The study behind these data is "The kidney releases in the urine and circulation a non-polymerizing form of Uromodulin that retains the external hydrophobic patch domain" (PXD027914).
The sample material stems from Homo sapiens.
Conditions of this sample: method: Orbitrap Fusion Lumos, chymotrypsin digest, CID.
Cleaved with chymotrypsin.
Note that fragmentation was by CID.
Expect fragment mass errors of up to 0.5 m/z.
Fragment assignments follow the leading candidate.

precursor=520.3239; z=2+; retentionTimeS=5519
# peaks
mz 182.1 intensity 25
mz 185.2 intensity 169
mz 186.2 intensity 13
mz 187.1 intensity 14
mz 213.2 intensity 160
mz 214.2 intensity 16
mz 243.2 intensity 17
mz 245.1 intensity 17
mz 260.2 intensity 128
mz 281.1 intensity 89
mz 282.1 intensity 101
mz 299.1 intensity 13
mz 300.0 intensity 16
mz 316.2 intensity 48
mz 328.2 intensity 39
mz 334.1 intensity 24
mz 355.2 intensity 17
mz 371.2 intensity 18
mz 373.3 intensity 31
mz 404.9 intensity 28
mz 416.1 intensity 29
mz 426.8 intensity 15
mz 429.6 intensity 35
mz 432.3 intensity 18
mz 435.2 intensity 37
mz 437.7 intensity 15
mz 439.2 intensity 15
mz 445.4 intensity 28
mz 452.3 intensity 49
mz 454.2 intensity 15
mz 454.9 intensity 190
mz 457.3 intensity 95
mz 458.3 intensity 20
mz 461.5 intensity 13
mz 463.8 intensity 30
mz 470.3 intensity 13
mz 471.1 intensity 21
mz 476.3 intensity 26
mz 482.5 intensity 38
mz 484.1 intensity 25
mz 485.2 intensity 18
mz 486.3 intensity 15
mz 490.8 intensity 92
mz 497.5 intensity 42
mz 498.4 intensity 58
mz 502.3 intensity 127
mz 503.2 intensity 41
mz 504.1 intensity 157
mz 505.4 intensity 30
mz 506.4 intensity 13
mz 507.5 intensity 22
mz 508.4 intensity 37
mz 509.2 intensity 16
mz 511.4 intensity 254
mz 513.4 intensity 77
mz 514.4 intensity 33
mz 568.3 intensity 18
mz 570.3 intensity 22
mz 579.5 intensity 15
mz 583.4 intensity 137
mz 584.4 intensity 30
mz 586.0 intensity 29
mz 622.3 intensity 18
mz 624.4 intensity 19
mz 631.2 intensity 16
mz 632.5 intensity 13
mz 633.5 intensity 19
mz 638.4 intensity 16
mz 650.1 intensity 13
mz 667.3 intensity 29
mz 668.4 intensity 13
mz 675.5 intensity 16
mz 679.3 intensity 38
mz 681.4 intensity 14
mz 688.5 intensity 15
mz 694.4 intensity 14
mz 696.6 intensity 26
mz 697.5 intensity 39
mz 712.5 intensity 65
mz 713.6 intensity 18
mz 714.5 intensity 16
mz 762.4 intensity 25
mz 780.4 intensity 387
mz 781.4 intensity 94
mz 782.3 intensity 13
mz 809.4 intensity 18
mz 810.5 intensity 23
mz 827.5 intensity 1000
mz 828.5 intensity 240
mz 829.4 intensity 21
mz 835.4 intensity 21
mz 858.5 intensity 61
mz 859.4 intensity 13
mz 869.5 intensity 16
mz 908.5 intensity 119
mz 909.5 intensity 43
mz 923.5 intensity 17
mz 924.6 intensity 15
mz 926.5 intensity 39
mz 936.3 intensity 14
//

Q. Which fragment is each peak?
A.
260.2	y2
373.3	y3
583.4	y5
712.5	y6
827.5	y7
926.5	y8
463.8	y8^2
213.2	b2
328.2	b3
457.3	b4
667.3	b6
780.4	b7
908.5	b8
810.5	y7-NH3
762.4	b7-H2O
185.2	a2
454.9	b8^2 or y8-H2O^2
511.4	parent-H2O^2
458.3	b4 isotope
584.4	y5 isotope
668.4	b6 isotope
713.6	y6 isotope
781.4	b7 isotope
828.5	y7 isotope

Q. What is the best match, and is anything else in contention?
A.
* LVDEPLLKL	99%

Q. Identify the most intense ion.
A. mz=827.5; ion=y7; description=the last 7 residues (DEPLLKL), charge 1+

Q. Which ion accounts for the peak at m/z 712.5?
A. That's y6 at m/z 712.5, in other words the last 6 residues (EPLLKL), charge 1+.